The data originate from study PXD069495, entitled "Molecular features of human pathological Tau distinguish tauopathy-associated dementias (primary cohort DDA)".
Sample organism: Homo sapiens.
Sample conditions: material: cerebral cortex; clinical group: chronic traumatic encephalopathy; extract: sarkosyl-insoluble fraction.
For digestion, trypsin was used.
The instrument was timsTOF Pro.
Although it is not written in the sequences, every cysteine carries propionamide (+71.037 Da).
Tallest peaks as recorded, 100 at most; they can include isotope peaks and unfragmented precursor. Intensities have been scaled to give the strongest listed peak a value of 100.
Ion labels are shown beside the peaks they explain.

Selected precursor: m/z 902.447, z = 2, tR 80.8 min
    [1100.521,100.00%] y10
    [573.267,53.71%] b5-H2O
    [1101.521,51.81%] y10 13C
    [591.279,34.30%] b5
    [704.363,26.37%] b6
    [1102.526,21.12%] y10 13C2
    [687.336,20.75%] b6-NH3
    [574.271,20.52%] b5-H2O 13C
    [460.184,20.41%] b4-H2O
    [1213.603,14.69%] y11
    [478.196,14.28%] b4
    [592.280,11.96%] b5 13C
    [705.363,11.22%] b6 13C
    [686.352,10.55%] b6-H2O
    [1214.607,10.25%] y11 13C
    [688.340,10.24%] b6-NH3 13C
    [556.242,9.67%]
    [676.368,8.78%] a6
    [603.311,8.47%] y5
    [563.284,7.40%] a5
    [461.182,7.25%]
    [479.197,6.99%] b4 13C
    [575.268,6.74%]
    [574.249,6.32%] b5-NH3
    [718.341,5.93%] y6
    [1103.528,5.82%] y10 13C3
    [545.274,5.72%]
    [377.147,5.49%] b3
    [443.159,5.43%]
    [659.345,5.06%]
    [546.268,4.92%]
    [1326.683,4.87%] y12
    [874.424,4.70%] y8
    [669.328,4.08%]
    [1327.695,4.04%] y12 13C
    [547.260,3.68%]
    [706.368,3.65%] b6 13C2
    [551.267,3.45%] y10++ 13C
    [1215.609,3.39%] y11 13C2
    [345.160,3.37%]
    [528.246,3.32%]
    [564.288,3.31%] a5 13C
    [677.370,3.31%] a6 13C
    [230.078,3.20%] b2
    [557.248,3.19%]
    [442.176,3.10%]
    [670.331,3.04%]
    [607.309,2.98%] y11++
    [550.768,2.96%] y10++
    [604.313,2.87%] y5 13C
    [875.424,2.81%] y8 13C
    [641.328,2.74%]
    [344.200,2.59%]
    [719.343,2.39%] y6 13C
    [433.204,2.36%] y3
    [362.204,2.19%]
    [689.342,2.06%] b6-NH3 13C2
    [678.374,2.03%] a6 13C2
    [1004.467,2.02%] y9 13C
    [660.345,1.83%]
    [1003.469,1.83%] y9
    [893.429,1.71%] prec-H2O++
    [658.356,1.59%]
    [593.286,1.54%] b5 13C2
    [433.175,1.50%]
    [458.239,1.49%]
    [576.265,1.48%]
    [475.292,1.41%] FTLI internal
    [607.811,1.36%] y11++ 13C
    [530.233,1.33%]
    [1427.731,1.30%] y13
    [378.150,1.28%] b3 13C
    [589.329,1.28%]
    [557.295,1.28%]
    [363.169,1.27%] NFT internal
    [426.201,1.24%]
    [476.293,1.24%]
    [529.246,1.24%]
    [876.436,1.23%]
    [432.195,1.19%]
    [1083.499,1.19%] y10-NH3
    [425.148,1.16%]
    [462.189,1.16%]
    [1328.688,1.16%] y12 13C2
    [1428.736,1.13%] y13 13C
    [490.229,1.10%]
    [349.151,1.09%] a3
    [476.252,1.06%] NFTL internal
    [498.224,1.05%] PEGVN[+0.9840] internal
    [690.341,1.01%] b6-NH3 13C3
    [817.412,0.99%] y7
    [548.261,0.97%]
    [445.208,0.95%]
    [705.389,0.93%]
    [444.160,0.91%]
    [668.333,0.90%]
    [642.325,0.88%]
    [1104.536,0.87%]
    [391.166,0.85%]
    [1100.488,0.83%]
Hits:
- DNFTLIPEGVN[+0.9840]GIEER, 99%
PTMs: deamidation on N11 | Calculated monoisotopic mass: 1802.8687 Da | Share of listed intensity explained: 84% | From protein: Dihydropyrimidinase-related protein 1 (CRMP1, Q14194) | Organism: Homo sapiens | Precursor neutral mass: 1802.879 Da